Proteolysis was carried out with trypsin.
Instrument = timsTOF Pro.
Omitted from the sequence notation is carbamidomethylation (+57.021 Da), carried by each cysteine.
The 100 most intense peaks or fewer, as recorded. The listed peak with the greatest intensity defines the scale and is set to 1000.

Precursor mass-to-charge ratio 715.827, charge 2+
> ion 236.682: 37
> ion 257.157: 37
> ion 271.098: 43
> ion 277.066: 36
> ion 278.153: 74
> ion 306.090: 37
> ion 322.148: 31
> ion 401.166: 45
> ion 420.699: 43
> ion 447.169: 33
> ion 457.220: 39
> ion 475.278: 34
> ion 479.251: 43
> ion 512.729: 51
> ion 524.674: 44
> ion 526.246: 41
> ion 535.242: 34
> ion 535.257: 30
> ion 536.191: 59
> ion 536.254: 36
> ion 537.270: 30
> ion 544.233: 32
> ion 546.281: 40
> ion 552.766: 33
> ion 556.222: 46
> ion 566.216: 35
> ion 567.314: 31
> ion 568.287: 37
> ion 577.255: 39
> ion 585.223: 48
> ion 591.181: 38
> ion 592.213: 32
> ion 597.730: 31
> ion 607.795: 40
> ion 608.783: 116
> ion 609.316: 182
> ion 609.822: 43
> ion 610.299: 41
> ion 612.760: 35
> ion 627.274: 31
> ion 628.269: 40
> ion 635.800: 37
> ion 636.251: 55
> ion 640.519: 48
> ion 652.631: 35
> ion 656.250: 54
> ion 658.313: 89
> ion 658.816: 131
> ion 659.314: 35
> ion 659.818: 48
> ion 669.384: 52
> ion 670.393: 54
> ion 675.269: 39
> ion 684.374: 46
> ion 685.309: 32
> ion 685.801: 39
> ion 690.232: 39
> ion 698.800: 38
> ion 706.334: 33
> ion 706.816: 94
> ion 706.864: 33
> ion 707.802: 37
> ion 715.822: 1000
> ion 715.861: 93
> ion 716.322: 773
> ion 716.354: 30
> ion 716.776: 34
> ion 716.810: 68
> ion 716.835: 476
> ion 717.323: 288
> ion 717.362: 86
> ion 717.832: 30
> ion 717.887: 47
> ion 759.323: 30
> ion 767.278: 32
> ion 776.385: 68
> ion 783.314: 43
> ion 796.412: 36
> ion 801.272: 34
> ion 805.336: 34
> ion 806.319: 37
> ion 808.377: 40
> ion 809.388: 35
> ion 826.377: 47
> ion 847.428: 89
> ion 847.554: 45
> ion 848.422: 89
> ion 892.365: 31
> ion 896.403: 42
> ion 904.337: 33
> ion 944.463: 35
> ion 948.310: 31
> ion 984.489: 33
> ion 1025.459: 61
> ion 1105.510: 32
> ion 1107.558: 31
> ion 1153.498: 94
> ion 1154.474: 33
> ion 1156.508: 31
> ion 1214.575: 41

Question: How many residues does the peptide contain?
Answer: Number of residues: 12.

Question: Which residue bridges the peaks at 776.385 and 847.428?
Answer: With a residue mass of 71.037, alanine (A) matches the gap of 71.043.

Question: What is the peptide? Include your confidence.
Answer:
1. DTETHAQLQEMK (99%)

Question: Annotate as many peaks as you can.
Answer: 278.153 y2; 447.169 b4; 512.729 b9++; 535.257 y4; 566.216 b5-H2O; 577.255 b10++; 607.795 y10++; 658.313 y11++; 658.816 y11++ 13C; 659.314 y11++ 13C2; 659.818 y11++ 13C3; 706.816 precursor-H2O++; 715.822 precursor++; 716.322 precursor++ 13C; 776.385 y6; 783.314 b7; 847.428 y7; 896.403 b8; 984.489 y8; 1153.498 b10; 1214.575 y10